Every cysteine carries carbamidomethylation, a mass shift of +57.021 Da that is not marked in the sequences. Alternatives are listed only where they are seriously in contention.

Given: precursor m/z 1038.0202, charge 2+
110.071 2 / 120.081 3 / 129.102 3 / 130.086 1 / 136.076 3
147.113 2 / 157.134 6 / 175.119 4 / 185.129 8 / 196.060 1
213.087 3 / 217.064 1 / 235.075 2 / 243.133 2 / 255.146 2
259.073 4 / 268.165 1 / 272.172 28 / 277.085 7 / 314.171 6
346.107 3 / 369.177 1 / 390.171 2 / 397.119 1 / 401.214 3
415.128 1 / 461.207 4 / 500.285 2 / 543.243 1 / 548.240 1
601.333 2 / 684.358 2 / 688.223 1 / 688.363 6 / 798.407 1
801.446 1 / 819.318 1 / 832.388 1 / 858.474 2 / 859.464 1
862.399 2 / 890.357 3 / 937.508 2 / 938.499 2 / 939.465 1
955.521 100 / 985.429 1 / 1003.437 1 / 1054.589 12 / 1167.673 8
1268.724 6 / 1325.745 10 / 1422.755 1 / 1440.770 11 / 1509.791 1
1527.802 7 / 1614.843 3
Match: ALEM(ox)SSN(deam)GTLVPGLSTVEPR (prob. 99%)
Elemental formula: C87H147N23O33S
Monoisotopic mass: 2074.0252 Da
Mass error: +0.3 ppm
Observed mass: 2074.026 Da
Annotation: 157.134 = a2, 175.119 = y1, 185.129 = b2, 217.064 = internal-M(ox)S-H2O, 235.075 = internal-M(ox)S, 243.133 = internal-LE, 255.146 = y2-NH3, 259.073 = internal-EM(ox)-H2O, 268.165 = internal-PGL, 272.172 = y2, 277.085 = internal-EM(ox), 314.171 = b3, 390.171 = internal-LEM(ox), 401.214 = y3, 461.207 = b4, 500.285 = y4, 548.240 = b5, 601.333 = y5, 688.363 = y6, 801.446 = y7, 858.474 = y8, 890.357 = b9-H2O, 937.508 = y9-H2O, 938.499 = y9-NH3, 955.521 = y9, 1003.437 = b10-H2O, 1054.589 = y10, 1167.673 = y11, 1268.724 = y12, 1325.745 = y13, 1422.755 = y14-H2O, 1440.770 = y14, 1509.791 = y15-H2O, 1527.802 = y15, 1614.843 = y16

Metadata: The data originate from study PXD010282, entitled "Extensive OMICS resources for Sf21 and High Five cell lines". The study's record names Spodoptera frugiperda and Trichoplusia ni. The sample: strain: Sf21; material: cells; extract: tryptic peptides, high pH reversed-phase prefractionated; method: MaxQuant Andromeda peak list, HCD FTMS. Proteins were subjected to digestion with trypsin. The peak lists were processed by MaxQuant, which moves fragments of known charge to their 1+ m/z.